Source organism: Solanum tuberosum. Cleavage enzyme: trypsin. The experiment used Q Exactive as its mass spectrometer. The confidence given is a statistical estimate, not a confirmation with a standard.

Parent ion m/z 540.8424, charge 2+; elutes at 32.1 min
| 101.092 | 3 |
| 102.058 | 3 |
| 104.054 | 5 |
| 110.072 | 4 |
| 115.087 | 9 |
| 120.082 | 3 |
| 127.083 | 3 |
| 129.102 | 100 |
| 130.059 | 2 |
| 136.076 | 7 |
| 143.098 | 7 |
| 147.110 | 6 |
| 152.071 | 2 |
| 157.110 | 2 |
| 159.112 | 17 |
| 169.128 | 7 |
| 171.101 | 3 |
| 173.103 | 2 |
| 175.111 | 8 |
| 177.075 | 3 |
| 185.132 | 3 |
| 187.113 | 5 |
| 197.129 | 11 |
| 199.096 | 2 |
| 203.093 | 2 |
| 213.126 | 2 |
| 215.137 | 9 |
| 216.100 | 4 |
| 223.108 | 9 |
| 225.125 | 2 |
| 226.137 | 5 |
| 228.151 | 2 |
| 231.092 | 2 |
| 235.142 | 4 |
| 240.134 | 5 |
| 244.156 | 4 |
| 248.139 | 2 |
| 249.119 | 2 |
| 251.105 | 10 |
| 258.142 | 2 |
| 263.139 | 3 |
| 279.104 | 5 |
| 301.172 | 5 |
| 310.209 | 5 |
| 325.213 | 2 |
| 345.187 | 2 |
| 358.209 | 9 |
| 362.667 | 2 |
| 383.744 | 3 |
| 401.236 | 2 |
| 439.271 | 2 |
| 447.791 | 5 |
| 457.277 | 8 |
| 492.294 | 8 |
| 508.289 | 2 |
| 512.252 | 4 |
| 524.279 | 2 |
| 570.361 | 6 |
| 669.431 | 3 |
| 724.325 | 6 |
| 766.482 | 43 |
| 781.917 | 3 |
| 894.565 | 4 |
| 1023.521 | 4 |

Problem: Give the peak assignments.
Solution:
y4 358.209
y5 +V 457.277
y6 +I 570.361
y7 +V 669.431
y8 +P 766.482
y8²⁺ 383.744
y9²⁺ +K 447.791
y1-H2O 129.102
a2 159.112

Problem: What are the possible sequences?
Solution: SVKPVIVGGPK 0.99